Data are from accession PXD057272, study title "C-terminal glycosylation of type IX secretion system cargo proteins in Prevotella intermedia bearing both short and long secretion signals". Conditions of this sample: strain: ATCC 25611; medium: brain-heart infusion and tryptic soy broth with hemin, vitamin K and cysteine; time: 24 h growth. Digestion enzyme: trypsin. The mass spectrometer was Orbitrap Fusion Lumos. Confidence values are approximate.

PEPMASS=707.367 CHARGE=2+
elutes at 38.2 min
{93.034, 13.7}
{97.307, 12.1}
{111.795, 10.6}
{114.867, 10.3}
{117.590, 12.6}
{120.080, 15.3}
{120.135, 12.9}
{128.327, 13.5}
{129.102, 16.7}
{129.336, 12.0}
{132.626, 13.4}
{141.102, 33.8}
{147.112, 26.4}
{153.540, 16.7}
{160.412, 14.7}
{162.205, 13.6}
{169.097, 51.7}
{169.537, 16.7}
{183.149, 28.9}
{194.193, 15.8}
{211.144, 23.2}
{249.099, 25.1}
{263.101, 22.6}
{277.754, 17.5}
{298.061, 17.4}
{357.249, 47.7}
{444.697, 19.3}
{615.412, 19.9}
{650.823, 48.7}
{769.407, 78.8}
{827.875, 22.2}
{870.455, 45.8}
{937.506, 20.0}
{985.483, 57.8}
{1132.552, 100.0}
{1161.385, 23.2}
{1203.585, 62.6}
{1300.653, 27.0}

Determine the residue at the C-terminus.
K, lysine.

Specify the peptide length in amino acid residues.
Residue count: 13.

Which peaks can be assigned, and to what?
- Imm-F, 120.080
- y1-H2O, 129.102
- internal PA-CO, 141.102
- y1, 147.112
- internal PA, 169.097
- a2, 183.149
- b2, 211.144
- internal FD, 263.101
- y3, 357.249
- y12 2+, 650.823
- y7, 769.407
- y8, 870.455
- y9, 985.483
- y10, 1132.552
- y11, 1203.585

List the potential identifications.
IPAFDTPEGEPLK
ID confidence: secure, 99%
Lower-ranked matches: none

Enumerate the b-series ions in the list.
b2.

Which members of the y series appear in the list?
y1, y3, y7, y8, y9, y10, y11 and y12.

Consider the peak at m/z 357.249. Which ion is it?
Assignment for m/z 357.249: y3, i.e. the last 3 residues (PLK), charge 1+.

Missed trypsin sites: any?
Zero.